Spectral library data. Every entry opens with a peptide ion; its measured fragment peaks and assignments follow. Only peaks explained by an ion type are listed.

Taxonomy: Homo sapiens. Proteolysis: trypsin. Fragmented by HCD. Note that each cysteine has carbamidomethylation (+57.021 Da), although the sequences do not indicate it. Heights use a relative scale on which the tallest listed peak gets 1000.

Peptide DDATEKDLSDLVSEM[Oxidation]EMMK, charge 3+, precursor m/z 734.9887
```text
129.103: 109 y1-18
130.087: 65 y1-17
147.113: 151 y1
189.087: 13 int. SE-28
201.124: 61 int. LS
203.066: 44 a2
217.082: 29 int. SE
229.118: 65 int. DL
231.062: 84 b2
277.085: 26 int. EM[Oxidation]
278.153: 135 y2
302.100: 60 b3
316.152: 15 int. DLS
364.119: 23 int. SEM[Oxidation]
385.136: 38 b4-18
403.146: 30 b4
409.195: 63 y3
493.161: 37 int. SEM[Oxidation]E
514.180: 28 b5-18
520.229: 26 y4-18
532.187: 13 b5
538.237: 61 y4
545.732: 26 b10(2+)
621.273: 29 y5-64
660.283: 14 b6
685.272: 153 y5
750.318: 37 y6-64
775.312: 37 b7
814.314: 174 y6
837.350: 206 y7-64
860.396: 52 a8
883.336: 40 y7-18
888.397: 59 b8
901.347: 1000 y7
936.420: 57 y8-64
975.425: 37 b9
982.405: 23 y8-18
983.392: 24 y8-17
1000.417: 216 y8
1090.453: 426 b10
1185.524: 58 b11-18
1203.542: 222 b11
1302.609: 43 b12
```
How sure: almost certain, 99%

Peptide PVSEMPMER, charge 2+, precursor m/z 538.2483
```text
158.093: 14 y1-17
169.134: 618 a2
175.119: 157 y1
197.128: 144 b2
217.081: 40 int. SE
284.161: 25 b3
287.136: 15 y2-17
358.142: 13 int. EMP
395.193: 21 b4-18
413.201: 48 b4
515.225: 85 y4-17
532.254: 221 y4
663.296: 246 y5
792.335: 90 y6
879.369: 1000 y7
960.435: 23 y8-18
978.440: 240 y8
```
How sure: almost certain, 99%

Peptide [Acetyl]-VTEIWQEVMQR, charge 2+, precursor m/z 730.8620
```text
114.091: 326 a1
159.092: 393 imm. W
175.119: 99 y1
215.139: 235 a2
225.123: 342 b2-18
243.134: 156 b2
303.177: 66 y2
354.166: 572 b3-18
372.177: 540 b3
434.217: 186 y3
457.269: 50 a4
485.261: 143 b4
488.734: 39 y7(2+)
533.285: 138 y4
662.328: 271 y5
773.358: 70 y6-17
790.387: 572 y6
976.466: 1000 y7
1089.555: 315 y8
1218.591: 346 y9
1319.652: 124 y10
```
How sure: almost certain, 99%